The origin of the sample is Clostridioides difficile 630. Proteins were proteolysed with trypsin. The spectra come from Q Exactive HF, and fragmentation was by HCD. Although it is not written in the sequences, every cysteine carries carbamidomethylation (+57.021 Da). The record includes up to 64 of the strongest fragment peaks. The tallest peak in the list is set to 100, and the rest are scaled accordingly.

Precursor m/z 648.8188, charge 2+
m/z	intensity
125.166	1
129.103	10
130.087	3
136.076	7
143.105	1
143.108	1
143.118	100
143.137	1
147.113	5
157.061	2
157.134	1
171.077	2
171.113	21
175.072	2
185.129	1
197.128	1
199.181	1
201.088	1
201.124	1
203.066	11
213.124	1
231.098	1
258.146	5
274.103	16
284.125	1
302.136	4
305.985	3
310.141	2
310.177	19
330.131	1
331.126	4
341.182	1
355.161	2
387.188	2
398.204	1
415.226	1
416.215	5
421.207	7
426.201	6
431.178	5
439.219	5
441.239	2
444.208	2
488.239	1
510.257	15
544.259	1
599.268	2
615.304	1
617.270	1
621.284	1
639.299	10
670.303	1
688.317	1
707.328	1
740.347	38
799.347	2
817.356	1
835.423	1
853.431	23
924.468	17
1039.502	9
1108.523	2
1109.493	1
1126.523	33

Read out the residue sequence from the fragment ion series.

The precursor ion at m/z 648.8188 carries charge 2+, so its neutral mass is 1295.623 Da.

Reading the y ions from the C-terminus, with water plus a proton (19.018) as the start:
y1 147.113: +128.095 = K
y2 310.177: +163.064 = Y
y3 439.219: +129.042 = E
y4 510.257: +71.038 = A
y5 639.299: +129.042 = E
y6 740.347: +101.048 = T
y7 853.431: +113.084 = L/I
y8 924.468: +71.037 = A
y9 1039.502: +115.034 = D
y10 1126.523: +87.021 = S
Subtracting the last y ion from MH+: 170.11 = a gap that fits A + V, or G + L/I (order open)

From a start of one proton (1.007), the b ions read from the N-terminal end:
b2 171.113: +170.106 = a gap that fits A + V, or G + L/I (order open)
b3 258.146: +87.033 = S
b(n) 444.208: +186.062 = a gap that fits W, or A + D, or E + G (order open)

What the steps support is [gap 170.106]SDALTEAEYK; they leave the rest open. Leu and Ile weigh the same, so both are written L.

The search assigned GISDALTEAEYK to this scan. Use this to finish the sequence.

170.106: GI, 170.106 by calculation
Calculated mass 1295.625 Da; observed 1295.623 Da.

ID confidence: confident
Ions assigned: 143.12 -> a2, 740.35 -> y6, 1126.52 -> y10, 853.43 -> y7, 171.11 -> b2, 310.18 -> y2, 924.47 -> y8, 274.10 -> int SDA, 510.26 -> y4, 203.07 -> int SD, 639.30 -> y5, 129.10 -> y1-H2O, 1039.50 -> y9, 421.21 -> y3-H2O, 136.08 -> Y immonium, 426.20 -> b5-H2O, 439.22 -> y3, 431.18 -> int TEAE, 416.22 -> a5, 147.11 -> y1, 258.15 -> b3, 302.14 -> int TEA, 130.09 -> y1-NH3, 355.16 -> b4-H2O, 444.21 -> b5, 175.07 -> int SD-CO, 1108.52 -> y10-H2O, 387.19 -> int ISDA, 201.09 -> int EA, 231.10 -> int TE, 201.12 -> int IS, 157.13 -> int AL-CO, 330.13 -> int EAE, 835.42 -> y7-H2O, 1109.49 -> y10-NH3, 185.13 -> int AL, 621.28 -> y5-H2O, 284.13 -> int TEA-H2O